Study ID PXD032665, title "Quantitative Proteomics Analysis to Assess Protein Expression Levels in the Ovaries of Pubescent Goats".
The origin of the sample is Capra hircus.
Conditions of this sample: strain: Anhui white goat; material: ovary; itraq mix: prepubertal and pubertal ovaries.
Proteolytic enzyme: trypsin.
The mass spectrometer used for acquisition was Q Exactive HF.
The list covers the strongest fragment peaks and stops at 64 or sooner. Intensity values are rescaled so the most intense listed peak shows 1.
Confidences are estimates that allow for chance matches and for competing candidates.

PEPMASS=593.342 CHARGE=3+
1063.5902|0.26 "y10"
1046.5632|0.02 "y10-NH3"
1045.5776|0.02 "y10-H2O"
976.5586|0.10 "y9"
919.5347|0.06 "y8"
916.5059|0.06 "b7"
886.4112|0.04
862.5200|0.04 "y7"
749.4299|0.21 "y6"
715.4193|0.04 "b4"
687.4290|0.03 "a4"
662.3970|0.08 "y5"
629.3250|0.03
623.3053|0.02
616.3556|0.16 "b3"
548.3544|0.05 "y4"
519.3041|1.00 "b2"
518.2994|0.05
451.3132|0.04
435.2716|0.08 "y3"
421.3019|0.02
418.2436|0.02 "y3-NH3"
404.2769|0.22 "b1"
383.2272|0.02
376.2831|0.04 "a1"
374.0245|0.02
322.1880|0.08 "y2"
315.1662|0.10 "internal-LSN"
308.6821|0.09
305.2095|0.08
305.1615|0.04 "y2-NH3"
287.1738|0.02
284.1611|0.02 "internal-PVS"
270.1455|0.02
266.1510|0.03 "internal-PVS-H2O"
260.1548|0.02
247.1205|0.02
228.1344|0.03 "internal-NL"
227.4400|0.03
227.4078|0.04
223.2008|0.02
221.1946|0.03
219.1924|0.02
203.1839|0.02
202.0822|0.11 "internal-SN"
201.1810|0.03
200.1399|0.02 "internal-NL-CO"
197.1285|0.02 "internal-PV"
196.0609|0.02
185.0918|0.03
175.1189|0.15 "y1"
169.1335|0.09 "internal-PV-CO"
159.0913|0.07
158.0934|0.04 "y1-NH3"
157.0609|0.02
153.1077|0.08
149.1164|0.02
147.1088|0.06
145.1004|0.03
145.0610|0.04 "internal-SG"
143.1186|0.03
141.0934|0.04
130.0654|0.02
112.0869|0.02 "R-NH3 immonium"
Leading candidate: [iTRAQ8plex]-VDPVSGGLSNLLFR, very strong, 99%
Mods: an iTRAQ 8-plex tag on the N-terminus; Chemical formula: C73[13C]7H132N21[15N]O23; Monoisotopic mass: 1777.0041 Da; Measured neutral mass: 1777.004 Da